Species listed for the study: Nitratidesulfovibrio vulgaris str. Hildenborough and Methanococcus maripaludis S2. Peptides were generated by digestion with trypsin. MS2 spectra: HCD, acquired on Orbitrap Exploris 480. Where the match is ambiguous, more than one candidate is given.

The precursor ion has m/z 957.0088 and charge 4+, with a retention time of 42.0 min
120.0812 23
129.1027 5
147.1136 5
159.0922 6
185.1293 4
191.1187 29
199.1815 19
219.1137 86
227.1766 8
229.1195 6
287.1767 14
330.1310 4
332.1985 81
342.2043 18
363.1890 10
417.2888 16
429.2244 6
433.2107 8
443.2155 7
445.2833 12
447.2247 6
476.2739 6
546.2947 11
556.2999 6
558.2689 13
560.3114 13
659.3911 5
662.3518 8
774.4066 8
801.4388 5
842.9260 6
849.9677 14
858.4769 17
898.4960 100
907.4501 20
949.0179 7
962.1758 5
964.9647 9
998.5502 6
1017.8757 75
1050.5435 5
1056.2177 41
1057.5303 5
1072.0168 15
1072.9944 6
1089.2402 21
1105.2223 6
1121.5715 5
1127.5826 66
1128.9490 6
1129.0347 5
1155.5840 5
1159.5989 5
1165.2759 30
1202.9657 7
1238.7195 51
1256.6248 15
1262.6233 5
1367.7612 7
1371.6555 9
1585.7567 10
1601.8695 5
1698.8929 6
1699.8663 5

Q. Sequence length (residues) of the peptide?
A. Residue count: 36.

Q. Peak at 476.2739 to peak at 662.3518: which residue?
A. Taking the difference yields 186.0779, in agreement with tryptophan (W), residue mass 186.0793.

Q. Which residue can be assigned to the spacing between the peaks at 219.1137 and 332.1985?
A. The residue matching the gap of 113.0848 is leucine or isoleucine (L/I), residue mass 113.0841.

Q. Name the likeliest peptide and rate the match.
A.
1. FALIDVDPATGSVTGRNDVTPPPHEPGLLPVWLSEK (confident)

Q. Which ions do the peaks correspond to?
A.
  120.0812 imm F
  129.1027 y1-H2O
  147.1136 y1
  159.0922 imm W
  185.1293 int AL
  191.1187 a2
  199.1815 int LI-CO
  219.1137 b2
  227.1766 int LI
  229.1195 int ID
  330.1310 int DVD
  332.1985 b3
  342.2043 int LID
  363.1890 y3
  417.2888 a4
  429.2244 int TGRN
  443.2155 int IDVD
  445.2833 b4
  476.2739 y4
  558.2689 int PPPHE
  560.3114 b5
  662.3518 y5
  774.4066 b7
  801.4388 y14²⁺
  849.9677 y15²⁺
  858.4769 y7
  898.4960 y16²⁺
  949.0179 y17²⁺
  998.5502 y18²⁺
  1017.8757 y29³⁺
  1056.2177 y30³⁺
  1089.2402 y31³⁺
  1127.5826 y32³⁺
  1165.2759 y33³⁺
  1202.9657 y34³⁺
  1238.7195 y11
  1367.7612 y12
  1601.8695 y14

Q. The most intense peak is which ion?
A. The annotation at m/z 898.4960 is y16²⁺, which stands for the last 16 residues (PPPHEPGLLPVWLSEK), charge 2+.

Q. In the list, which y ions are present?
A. y1, y3, y4, y5, y7, y11, y12, y14, y15, y16, y17, y18, y29, y30, y31, y32, y33 and y34.